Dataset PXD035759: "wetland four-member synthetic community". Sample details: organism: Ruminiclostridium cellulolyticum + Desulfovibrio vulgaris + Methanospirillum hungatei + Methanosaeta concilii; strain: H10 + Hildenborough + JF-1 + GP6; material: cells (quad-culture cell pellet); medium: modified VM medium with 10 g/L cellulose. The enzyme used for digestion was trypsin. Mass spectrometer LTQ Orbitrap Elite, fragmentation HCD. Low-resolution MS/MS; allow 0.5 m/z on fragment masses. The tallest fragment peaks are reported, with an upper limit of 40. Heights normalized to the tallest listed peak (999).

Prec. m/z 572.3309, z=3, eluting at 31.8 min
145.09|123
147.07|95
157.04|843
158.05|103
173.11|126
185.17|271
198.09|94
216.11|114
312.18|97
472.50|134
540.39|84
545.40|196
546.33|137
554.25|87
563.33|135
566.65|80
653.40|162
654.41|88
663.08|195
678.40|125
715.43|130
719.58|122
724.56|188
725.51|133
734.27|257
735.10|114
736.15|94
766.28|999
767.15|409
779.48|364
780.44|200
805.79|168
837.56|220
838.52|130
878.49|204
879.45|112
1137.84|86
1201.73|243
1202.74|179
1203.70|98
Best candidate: ALGGSKPLIVTDM(ox)GIVK
Confidence in the match: very high
Mods: oxidation on M13
Molecular formula: C76H135N19O23S
Calculated monoisotopic mass: 1713.9699 Da
Explained intensity: 59%
Cleavages seen: 8 of 16
Source protein: Alcohol dehydrogenase, iron-containing (DVU_2405, Q729E6)
Residues: 32-48
Species: Nitratidesulfovibrio vulgaris
Precursor neutral mass: 1713.971 Da
Stretches of unproven order: A1-L2, G3-K6, P7-L8, M13-V16
Fragment ions: y_1 +K at 147.07, y_5 at 563.33, y_6 +D at 678.40, y_7 +T at 779.48, y_8 +V at 878.49, y_11 +PLI at 1201.73, y_15^2 at 766.28, b_2 +AL at 185.17, b_8 at 724.56, b_9 +I at 837.56, y_5-18 at 545.40, a_2 at 157.04, parent-18^3 at 566.65, y_7 13C at 780.44, b_9 13C at 838.52, y_8 13C at 879.45, y_11 13C at 1202.74